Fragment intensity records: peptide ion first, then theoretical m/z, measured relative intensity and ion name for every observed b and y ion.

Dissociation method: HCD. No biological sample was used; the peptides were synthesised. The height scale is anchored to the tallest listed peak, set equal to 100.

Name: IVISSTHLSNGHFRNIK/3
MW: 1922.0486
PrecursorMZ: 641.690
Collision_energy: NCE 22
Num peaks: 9
147.11 2 y1
213.16 9 b2
413.28 12 b4
500.31 2 b5
593.33 1 y10²⁺
712.38 18 y12²⁺
755.90 100 y13²⁺
832.44 2 b15²⁺
905.49 23 y16²⁺

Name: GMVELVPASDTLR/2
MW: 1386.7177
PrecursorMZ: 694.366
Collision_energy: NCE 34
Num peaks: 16
175.12 6 y1
189.07 11 b2
288.14 9 b3
288.20 1 y2
389.25 10 y3
417.18 8 b4
504.28 2 y4
530.26 6 b5
591.31 2 y5
629.33 1 b6
662.35 3 y6
759.40 100 y7
858.47 22 y8
971.55 13 y9
1100.59 10 y10
1199.66 1 y11

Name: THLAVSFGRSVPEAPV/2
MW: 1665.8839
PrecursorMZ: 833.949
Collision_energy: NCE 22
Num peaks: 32
215.14 71 y2
239.11 31 b2
286.18 14 y3
352.20 23 b3
423.24 19 b4
512.27 86 y5
522.30 23 b5
528.78 1 b10²⁺
573.30 1 y11²⁺
578.32 8 b11²⁺
609.34 6 b6
611.34 2 y6
626.84 4 b12²⁺
691.36 19 b13²⁺
698.37 1 y7
726.88 100 b14²⁺
756.40 4 b7
775.41 13 b15²⁺
783.43 2 y15²⁺
813.43 2 b8
854.47 2 y8
911.49 8 y9
969.53 3 b9
1056.56 2 b10
1058.56 7 y10
1145.59 23 y11
1155.63 78 b11
1244.66 11 y12
1315.70 15 y13
1381.72 7 b13
1428.78 14 y14
1452.76 30 b14

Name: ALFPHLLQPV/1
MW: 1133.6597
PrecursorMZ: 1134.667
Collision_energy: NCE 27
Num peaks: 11
215.14 1 y2
332.20 1 b3
429.25 1 b4
566.31 9 b5
679.39 26 b6
706.42 2 y6
792.48 37 b7
803.48 18 y7
920.54 100 b8
950.55 5 y8
1017.59 2 b9

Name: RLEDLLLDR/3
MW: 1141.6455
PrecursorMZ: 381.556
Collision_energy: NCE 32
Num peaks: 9
175.12 43 y1
270.19 6 b2
290.15 16 y2
399.24 9 b3
403.23 52 y3
514.26 100 b4
516.31 19 y4
627.35 27 b5
740.43 3 b6

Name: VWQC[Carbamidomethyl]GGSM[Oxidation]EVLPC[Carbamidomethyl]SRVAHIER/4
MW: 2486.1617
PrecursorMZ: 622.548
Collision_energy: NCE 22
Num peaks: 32
175.12 1 y1
277.66 1 y4²⁺
286.15 27 b2
408.88 10 y10³⁺
414.21 10 b3
446.58 6 y11³⁺
479.60 2 y12³⁺
522.61 2 y13³⁺
564.29 2 y9²⁺
571.62 6 y14³⁺
574.24 6 b4
600.63 4 y15³⁺
612.82 100 y10²⁺
619.64 3 y16³⁺
625.34 1 y5
631.27 2 b5
638.65 13 y17³⁺
669.36 45 y11²⁺
688.29 2 b6
691.99 32 y18³⁺
718.89 16 y12²⁺
728.68 16 b19³⁺
734.68 39 y19³⁺
775.32 2 b7
783.41 16 y13²⁺
796.71 3 y20³⁺
856.93 1 y14²⁺
922.35 1 b8
928.96 1 y16²⁺
957.47 1 y17²⁺
1051.40 6 b9
1150.47 4 b10

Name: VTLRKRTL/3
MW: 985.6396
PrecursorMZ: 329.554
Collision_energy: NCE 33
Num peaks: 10
132.10 1 y1
201.12 1 b2
233.15 3 y2
337.23 35 y5²⁺
389.25 3 y3
393.77 18 y6²⁺
428.28 1 b7²⁺
444.29 100 y7²⁺
517.35 10 y4
673.45 1 y5

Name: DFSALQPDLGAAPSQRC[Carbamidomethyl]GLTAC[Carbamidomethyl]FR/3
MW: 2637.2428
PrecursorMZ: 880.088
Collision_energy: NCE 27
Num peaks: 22
175.12 1 y1
263.10 11 b2
350.13 10 b3
421.17 19 b4
534.26 18 b5
654.30 1 y5
662.31 7 b6
678.32 1 y11²⁺
726.85 10 y12²⁺
762.36 5 y13²⁺
797.88 2 y14²⁺
826.39 9 y15²⁺
874.39 2 b8
882.94 17 y16²⁺
940.45 3 y17²⁺
984.44 1 y8
988.98 100 y18²⁺
1044.50 10 b10
1053.00 16 y19²⁺
1109.55 7 y20²⁺
1145.06 2 y21²⁺
1188.58 2 y22²⁺

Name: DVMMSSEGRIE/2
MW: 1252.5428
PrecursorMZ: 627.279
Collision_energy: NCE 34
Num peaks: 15
148.06 56 y1
215.10 94 b2
261.14 25 y2
302.16 4 y5²⁺
346.14 40 b3
417.25 5 y3
454.71 1 y8²⁺
474.27 31 y4
477.18 3 b4
520.23 1 y9²⁺
603.31 15 y5
690.34 35 y6
777.37 100 y7
908.41 55 y8
1039.45 28 y9

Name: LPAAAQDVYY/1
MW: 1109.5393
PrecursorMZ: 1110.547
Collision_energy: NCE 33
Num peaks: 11
211.14 17 b2
282.18 29 b3
345.14 8 y2
353.22 44 b4
424.26 40 b5
552.31 27 b6
667.34 100 b7
687.30 3 y5
766.41 30 b8
929.47 7 b9
997.46 6 y9